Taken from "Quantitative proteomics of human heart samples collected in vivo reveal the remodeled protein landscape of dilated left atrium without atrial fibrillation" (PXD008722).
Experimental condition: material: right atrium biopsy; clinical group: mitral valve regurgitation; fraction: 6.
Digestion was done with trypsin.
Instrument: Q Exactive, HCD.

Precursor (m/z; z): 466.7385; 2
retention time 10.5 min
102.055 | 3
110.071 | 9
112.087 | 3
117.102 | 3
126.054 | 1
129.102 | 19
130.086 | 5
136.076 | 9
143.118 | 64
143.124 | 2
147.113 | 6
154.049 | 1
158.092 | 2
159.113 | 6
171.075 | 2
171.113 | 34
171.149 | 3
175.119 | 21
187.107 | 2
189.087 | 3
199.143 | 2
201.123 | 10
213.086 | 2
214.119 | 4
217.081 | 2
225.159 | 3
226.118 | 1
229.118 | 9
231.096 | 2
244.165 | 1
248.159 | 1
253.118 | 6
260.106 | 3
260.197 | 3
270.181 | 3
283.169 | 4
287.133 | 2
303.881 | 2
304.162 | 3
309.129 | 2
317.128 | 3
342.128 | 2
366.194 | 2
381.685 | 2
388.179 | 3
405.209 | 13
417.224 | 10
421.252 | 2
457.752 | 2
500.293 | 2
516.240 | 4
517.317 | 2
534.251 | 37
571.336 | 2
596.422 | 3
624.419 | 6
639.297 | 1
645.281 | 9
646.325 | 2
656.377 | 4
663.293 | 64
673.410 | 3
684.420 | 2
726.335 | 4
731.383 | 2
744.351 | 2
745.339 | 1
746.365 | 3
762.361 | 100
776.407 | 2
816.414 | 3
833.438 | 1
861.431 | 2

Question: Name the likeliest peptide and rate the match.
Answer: AVVEQ[Deamidated]TER, 0.99

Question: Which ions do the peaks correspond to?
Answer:
175.12: y1
304.16: y2
405.21: y3
534.25: y4
663.29: y5
762.36: y6
381.69: y6++
861.43: y7
171.11: b2
270.18: b3
158.09: y1-NH3
287.13: y2-NH3
388.18: y3-NH3
516.24: y4-H2O
645.28: y5-H2O
744.35: y6-H2O
745.34: y6-NH3
143.12: a2
171.15: internal VV-CO
199.14: internal VV
201.12: internal VE-CO
213.09: internal Q[Deamidated]T-H2O
229.12: internal VE
231.10: internal Q[Deamidated]T
102.06: E immonium
112.09: R-NH3 immonium

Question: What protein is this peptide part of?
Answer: Myosin-6 (MYH6, P13533), residues 1692 to 1699; it is shared, with other genes numbering 1.

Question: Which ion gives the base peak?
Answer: For m/z 762.361, the assignment is y6: the last 6 residues (VEQTER), charge 1+.